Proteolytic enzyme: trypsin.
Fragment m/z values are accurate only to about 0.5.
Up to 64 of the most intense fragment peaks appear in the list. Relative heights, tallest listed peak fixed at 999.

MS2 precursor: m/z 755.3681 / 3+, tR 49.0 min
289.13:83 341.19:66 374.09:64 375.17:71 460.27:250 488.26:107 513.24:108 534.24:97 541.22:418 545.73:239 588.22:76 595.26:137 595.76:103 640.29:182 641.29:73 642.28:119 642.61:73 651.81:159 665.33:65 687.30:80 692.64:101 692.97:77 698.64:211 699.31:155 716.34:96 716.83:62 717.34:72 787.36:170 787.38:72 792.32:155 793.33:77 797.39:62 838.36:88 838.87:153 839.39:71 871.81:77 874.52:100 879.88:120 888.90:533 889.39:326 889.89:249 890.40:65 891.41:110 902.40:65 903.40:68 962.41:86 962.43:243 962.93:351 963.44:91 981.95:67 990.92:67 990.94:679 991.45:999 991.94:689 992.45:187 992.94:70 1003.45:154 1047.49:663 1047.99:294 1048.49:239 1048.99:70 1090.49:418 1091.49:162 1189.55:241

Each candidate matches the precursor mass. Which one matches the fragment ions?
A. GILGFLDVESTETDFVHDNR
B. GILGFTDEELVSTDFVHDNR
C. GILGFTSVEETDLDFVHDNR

B. Matched fragment ions of the b and y series: 13 for A, 19 for B and 12 for C.

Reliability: 0.99
Peak identities: 289.13: y2, 341.19: b4, 460.27: a5, 488.26: b5, 541.22: y4, 545.73: y9(2+), 595.26: y10(2+), 640.29: y5, 641.29: y5 13C, 642.28: y16(3+), 651.81: y11(2+), 716.34: y12(2+), 787.36: y6, 838.87: y14(2+), 879.88: y15-H2O(2+), 888.90: y15(2+), 902.40: y7, 962.93: y16(2+), 981.95: y17-H2O(2+), 991.45: y17(2+), 1003.45: y8, 1047.49: y18(2+), 1090.49: y9, 1091.49: y9 13C, 1189.55: y10